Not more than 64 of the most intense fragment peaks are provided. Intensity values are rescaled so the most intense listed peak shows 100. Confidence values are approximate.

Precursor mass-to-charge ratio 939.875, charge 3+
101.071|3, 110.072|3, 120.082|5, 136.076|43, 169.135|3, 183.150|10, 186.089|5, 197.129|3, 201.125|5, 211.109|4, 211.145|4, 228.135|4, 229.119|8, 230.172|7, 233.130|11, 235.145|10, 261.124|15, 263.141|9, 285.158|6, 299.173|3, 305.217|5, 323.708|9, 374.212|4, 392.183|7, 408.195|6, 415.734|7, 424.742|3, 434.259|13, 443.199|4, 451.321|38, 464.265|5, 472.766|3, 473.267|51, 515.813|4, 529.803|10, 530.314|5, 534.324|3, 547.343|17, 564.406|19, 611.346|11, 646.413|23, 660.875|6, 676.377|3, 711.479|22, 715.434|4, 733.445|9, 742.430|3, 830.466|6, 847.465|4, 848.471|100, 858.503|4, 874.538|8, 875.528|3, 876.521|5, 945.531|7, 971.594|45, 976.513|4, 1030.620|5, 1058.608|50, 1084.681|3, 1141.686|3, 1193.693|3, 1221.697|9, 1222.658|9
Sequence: [+304.2071]-EIVSDPIYVEVQGLPYFIK[+304.2071]
Estimated confidence: 99%
Modifications: a TMTpro tag on the N-terminus and a TMTpro tag on K19 | Formula: C122[13C]14H211N23[15N]4O36 | Calculated mass: 2816.5861 Da | Matched intensity: 75% | Cleavages seen: 13 of 18 | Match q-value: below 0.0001 | Species: Mus musculus | Precursor neutral mass: 2816.603 Da
Peak assignments:
101.071: immonium Q
120.082: immonium F
136.076: immonium Y
183.150: internal PI-CO
186.089: internal QG
201.125: internal VE-CO
211.109: internal VE-H2O
211.145: internal PI
228.135: internal VQ
229.119: internal VE
233.130: internal PY-CO
235.145: internal YV-CO
261.124: internal PY
263.141: internal YV
285.158: internal VQG
299.173: internal QGL
305.217: intact tag
374.212: internal PIY
392.183: internal YVE
408.195: internal PYF
434.259: b1
451.321: y1
534.324: y6-NH3(2+)
547.343: b2
564.406: y2
646.413: b3
711.479: y3
715.434: b4-H2O
733.445: b4
830.466: b5-H2O
848.471: b5
874.538: y4
945.531: b6
971.594: y5
1030.620: a7
1058.608: b7
1084.681: y6

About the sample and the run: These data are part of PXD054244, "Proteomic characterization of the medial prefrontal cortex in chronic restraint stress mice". Organism: Mus musculus. Conditions of this sample: material: medial prefrontal cortex. The protein sample was treated with trypsin for digestion. Data were collected on Orbitrap Fusion Lumos.